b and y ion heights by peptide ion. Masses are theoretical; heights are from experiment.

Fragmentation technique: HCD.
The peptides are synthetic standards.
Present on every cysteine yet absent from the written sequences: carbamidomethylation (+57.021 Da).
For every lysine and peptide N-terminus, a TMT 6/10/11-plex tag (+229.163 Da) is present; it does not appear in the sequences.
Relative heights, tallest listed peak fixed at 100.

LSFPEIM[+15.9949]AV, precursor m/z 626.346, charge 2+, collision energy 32
118.086 4 y1
189.123 13 y2
336.159 16 y3
343.254 6 b1
430.286 7 b2
449.243 2 y4
577.355 43 b3
674.407 1 b4
675.338 1 y6
803.450 100 b5
916.534 38 b6
1063.570 6 b7

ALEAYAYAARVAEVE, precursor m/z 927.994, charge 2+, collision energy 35
148.060 9 y1
247.129 11 y2
301.207 100 b1
414.291 53 b2
543.334 82 b3
614.371 53 b4
655.359 37 b10^2
702.378 6 y6
704.893 7 b11^2
740.411 13 b12^2
773.415 9 y7
777.434 37 b5
804.933 87 b13^2
844.452 15 y8
848.472 56 b6
854.467 27 b14^2
1007.516 18 y9
1011.535 24 b7
1078.553 23 y10
1082.572 13 b8
1153.609 7 b9
1241.616 18 y11
1312.653 29 y12
1441.696 16 y13
1554.780 11 y14

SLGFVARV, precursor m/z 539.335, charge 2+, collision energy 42
118.086 5 y1
274.187 8 y2
317.202 46 b1
345.224 11 y3
430.286 16 b2
444.293 4 y4
480.795 18 b7^2
487.308 77 b3
591.361 3 y5
634.376 100 b4
648.383 12 y6
733.445 35 b5
761.467 8 y7
804.482 16 b6

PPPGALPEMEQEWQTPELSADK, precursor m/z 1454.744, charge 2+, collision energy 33
327.223 10 b1
376.276 100 y1
424.276 5 b2
491.303 20 y2
562.340 17 y3
578.350 7 b4
649.372 66 y4
762.471 98 b6
891.498 2 y6
988.551 88 y7
1089.599 27 y8
1119.607 5 b9
1217.657 7 y9
1248.650 7 b10
1291.636 5 y21^2
1376.708 10 b11
1403.737 10 y10
1505.751 7 b12
1660.838 5 y12
1920.921 2 y14

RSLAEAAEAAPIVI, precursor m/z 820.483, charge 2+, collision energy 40
132.102 2 y1
231.170 12 y2
344.254 3 y3
386.271 4 b1
441.307 3 y4
464.774 20 b7^2
529.296 100 b8^2
564.814 79 b9^2
600.333 46 b10^2
648.859 7 b11^2
657.424 1 b4
786.467 8 b5
857.504 4 b6
928.541 5 b7
1057.584 19 b8
1128.621 11 b9
1199.658 17 b10

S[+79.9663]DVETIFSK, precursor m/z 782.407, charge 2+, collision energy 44
376.276 100 y1
397.169 11 b1
463.308 76 y2
512.195 22 b2
610.376 74 y3
611.264 13 b3
723.460 23 y4
824.508 28 y5
953.551 18 y6

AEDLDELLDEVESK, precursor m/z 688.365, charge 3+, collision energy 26
346.213 3 y4^2
376.276 37 y1
410.734 1 y5^2
463.308 58 y2
524.790 1 y7^2
545.277 2 b3
592.350 100 y3
658.361 7 b4
691.419 32 y4
773.388 10 b5
820.461 9 y5
902.430 60 b6
935.488 25 y6
1015.515 53 b7
1048.572 4 y7
1128.599 25 b8
1243.625 9 b9
1372.668 13 b10
1471.737 1 b11